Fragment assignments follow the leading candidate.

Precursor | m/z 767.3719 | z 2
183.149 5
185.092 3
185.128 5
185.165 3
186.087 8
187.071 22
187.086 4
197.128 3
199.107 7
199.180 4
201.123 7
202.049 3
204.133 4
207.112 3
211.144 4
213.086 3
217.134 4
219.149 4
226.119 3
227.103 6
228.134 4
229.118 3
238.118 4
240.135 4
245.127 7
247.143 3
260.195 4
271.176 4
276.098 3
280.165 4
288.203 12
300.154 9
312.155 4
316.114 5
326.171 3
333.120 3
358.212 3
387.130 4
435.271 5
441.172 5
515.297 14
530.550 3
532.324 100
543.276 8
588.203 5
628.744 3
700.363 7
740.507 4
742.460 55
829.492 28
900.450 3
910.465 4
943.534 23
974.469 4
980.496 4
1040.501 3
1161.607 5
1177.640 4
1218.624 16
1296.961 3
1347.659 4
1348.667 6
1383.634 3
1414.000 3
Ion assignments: 532.324 y4; 742.460 y6; 829.492 y7; 943.534 y8; 187.071 b2; 1218.624 y10; 515.297 y4-NH3; 288.203 y2; 245.127 int PF; 1348.667 y11 13C; 316.114 b3; 183.149 int PI-CO; 1161.607 y9; 435.271 y3; 211.144 int PI; 217.134 int PF-CO; 271.176 y2-NH3; 1347.659 y11; 358.212 int IPF; 185.092 int SP; 333.120 int W(+31.99)N; 276.098 int GW(+31.99)
Top hit: GEEGW(+31.99)NSPIPFLR
Confidence in the match: 0.90
PTMs: dioxidation on W5 | Molecular formula: C69H100N18O22 | Theoretical neutral mass: 1532.7260 Da | Error: +2.1 ppm | Explained intensity: 65% | Backbone bonds with an ion: 9 of 12 | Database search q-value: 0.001 | Order not shown by the fragments: G1-E2, P8-I9, L12-R13

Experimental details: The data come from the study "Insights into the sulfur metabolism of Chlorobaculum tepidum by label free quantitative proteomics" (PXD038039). Organism of origin: Chlorobaculum tepidum TLS. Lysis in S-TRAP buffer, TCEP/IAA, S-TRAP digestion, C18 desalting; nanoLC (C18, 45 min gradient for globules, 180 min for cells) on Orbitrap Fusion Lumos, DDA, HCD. Experimental condition: material: whole cell lysate; time: 20 hours post incubation. Enzyme used for proteolysis: trypsin. Fragmentation technique: HCD.